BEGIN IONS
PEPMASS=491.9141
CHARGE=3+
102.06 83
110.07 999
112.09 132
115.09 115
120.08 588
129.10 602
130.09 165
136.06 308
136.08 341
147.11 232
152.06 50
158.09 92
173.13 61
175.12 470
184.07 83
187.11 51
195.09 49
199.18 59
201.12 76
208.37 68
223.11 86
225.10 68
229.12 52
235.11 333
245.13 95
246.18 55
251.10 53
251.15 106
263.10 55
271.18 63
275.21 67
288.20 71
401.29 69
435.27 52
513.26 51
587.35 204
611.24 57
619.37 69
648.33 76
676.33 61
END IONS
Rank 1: RVS(ph)GMYLGEILR [almost certain]
Mods: phosphorylation on S3 | Molecular formula: C61H105N18O20PS | Calculated mass: 1472.7211 Da | Precursor mass error: -0.4 ppm | Matched intensity: 36% | Protein match: glucokinase (NCU00575, Q7SF75) | Species: Neurospora crassa | Neutral mass: 1472.720 Da
Annotation:
120.08,b2-17^2+
175.12,y1
136.08,imm. Y
587.35,y5
112.09,imm. R-17
158.09,y1-17
102.06,imm. E
288.20,y2
401.29,y3
271.18,y2-17
676.33,b6-98
611.24,b5
513.26,b5-98

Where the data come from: Species of origin: Neurospora crassa. Conditions of this sample: strain: FGSC 2489; genotype: wild type; medium: Vogel's salts, pre-grown on 2% sucrose; treatment: cellobiose; dose: 0.5%; time: 2 minute; extract: IMAC phosphopeptide enrichment. The proteins underwent trypsin digestion. MS/MS acquired on Q Exactive.